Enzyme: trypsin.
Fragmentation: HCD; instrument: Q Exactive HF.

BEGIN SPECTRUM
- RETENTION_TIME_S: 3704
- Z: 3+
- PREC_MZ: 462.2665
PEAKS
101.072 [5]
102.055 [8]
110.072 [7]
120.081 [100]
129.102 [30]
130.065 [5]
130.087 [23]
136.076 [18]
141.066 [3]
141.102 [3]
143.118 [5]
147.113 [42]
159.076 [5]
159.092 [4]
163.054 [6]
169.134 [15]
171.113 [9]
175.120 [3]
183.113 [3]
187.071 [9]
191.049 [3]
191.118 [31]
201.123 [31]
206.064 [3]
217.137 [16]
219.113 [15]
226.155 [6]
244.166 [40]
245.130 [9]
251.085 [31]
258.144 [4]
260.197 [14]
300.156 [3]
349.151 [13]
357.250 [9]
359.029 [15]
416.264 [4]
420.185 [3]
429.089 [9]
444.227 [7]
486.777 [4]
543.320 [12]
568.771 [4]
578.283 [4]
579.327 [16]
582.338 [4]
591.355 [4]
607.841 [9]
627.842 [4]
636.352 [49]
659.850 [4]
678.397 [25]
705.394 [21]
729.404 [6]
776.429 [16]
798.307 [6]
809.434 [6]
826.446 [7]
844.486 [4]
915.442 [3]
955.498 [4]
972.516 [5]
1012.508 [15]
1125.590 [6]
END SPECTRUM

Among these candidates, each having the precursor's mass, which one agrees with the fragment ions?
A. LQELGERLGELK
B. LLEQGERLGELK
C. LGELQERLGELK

C, which is LGELQERLGELK.

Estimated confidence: 99%
Peak annotations:
y11^2: 636.352
y1: 147.113
y1-18: 129.102
y1-17: 130.087
y2: 260.197
y9^2: 543.320
b2: 171.113
y10^2: 607.841
imm. E: 102.055
b7: 826.446
b10: 1125.590
imm. Q: 101.072
a2: 143.118
y8^2: 486.777
y7: 844.486
y11-17^2: 627.842
b3: 300.156
Apparently also in the isolation window: FANSFIPK (2+), giving b2 219.113, y2 244.166, y3 357.250, b4 420.185, y5 591.355, y6 705.394, y7 776.429